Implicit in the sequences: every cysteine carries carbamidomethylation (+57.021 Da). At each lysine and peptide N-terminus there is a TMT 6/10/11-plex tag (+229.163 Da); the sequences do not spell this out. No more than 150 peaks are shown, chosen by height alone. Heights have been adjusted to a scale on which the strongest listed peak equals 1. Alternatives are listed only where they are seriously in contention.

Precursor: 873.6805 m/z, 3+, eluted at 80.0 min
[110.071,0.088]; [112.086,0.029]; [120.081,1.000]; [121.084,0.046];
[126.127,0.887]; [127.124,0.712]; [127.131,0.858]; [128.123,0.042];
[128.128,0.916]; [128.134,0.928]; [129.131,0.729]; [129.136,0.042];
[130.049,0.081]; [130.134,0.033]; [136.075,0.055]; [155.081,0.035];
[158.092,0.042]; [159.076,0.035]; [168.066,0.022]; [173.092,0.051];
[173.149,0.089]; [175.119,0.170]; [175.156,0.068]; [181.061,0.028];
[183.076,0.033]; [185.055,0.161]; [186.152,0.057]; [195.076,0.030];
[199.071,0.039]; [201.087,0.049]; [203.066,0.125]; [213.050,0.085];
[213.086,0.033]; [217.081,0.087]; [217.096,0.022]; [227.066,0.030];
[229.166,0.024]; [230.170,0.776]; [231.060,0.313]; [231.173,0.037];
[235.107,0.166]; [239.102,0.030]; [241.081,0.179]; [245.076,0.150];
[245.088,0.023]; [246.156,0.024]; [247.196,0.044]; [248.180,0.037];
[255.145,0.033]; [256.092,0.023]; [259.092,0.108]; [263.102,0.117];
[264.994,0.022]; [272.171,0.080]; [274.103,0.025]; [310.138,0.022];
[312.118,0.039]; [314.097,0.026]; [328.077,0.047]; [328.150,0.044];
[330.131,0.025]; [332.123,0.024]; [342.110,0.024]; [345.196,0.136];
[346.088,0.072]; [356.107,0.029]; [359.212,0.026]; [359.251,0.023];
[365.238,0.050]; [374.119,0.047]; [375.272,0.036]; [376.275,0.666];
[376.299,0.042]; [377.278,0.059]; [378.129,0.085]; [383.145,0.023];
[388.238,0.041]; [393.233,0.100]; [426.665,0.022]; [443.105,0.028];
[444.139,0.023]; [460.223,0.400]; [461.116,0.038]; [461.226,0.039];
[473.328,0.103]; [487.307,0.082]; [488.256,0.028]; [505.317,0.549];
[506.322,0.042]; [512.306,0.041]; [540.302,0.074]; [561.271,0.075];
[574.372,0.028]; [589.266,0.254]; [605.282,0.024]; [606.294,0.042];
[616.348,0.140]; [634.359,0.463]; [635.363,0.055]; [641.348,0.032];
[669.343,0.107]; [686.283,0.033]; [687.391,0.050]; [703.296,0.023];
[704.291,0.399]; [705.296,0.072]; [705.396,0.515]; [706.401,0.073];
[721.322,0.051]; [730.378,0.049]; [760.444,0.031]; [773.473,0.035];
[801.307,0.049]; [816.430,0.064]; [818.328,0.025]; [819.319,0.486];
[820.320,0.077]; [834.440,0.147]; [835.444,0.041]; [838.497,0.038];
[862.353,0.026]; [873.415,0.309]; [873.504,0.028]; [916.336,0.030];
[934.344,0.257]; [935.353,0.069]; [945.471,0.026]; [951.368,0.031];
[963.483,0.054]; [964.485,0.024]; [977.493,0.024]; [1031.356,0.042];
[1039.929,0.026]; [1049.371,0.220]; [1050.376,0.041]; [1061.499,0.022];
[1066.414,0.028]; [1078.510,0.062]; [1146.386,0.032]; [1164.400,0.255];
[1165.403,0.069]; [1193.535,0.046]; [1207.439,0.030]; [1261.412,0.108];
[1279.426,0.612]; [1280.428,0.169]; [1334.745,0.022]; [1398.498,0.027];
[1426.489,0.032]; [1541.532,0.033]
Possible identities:
- DDEDDDDDDFDDEEAEEK | almost certain, 99%
Modified residues: only the fixed ones
Theoretical neutral mass: 2618.0193 Da
Precursor mass error: +0.1 ppm
Share of listed intensity explained: 82%
Backbone bonds with an ion: 17 of 17
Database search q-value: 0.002
Organism: Homo sapiens
Measured neutral mass: 2618.020 Da
Specificity: one end was not made by the enzyme
Stretches of unproven order: none
What each peak is: 120.081 imm(F); 121.084 imm(F) 13C; 126.127 tag reporter; 127.124 tag reporter; 127.131 tag reporter; 128.123 tag reporter; 128.128 tag reporter; 128.134 tag reporter; 129.131 tag reporter; 129.136 tag reporter; 130.134 tag reporter; 173.092 internal EA-CO; 183.076 internal EA-H2O; 201.087 internal EA; 203.066 internal DD-CO; 217.081 internal DE-CO; 227.066 internal DE-H2O; 230.170 whole tag; 231.060 internal DD; 231.173 whole tag 13C; 235.107 internal DF-CO; 241.081 internal EE-H2O; 245.076 internal DE; 259.092 internal EE; 263.102 internal DF; 312.118 internal EEA-H2O; 330.131 internal EEA; 345.196 b1; 346.088 internal DDD; 356.107 internal DEE-H2O; 359.251 y1-NH3; 374.119 internal DEE; 376.275 y1; 377.278 y1 13C; 378.129 internal DDF; 460.223 b2; 461.116 internal DDDD; 461.226 b2 13C; 487.307 y2-H2O; 505.317 y2; 506.322 y2 13C; 561.271 a3; 589.266 b3; 616.348 y3-H2O; 634.359 y3; 635.363 y3 13C; 686.283 b4-H2O; 687.391 y4-H2O; 704.291 b4; 705.296 b4 13C; 705.396 y4; 706.401 y4 13C; 801.307 b5-H2O; 816.430 y5-H2O; 819.319 b5; 820.320 b5 13C; 834.440 y5; 835.444 y5 13C; 916.336 b6-H2O; 934.344 b6; 935.353 b6 13C; 945.471 y6-H2O; 963.483 y6; 964.485 y6 13C; 1031.356 b7-H2O; 1049.371 b7; 1050.376 b7 13C; 1078.510 y7; 1146.386 b8-H2O; 1164.400 b8; 1165.403 b8 13C; 1193.535 y8; 1261.412 b9-H2O; 1279.426 b9; 1280.428 b9 13C; 1398.498 a10; 1426.489 b10; 1541.532 b11

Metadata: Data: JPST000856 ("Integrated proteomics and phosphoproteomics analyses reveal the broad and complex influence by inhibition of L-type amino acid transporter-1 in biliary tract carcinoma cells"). This one is from Homo sapiens. Conditions of this sample: strain: HuCCT1; material: biliary tract cancer cells; extract: whole proteome. The digestion used trypsin. Instrument for these spectra: Q Exactive.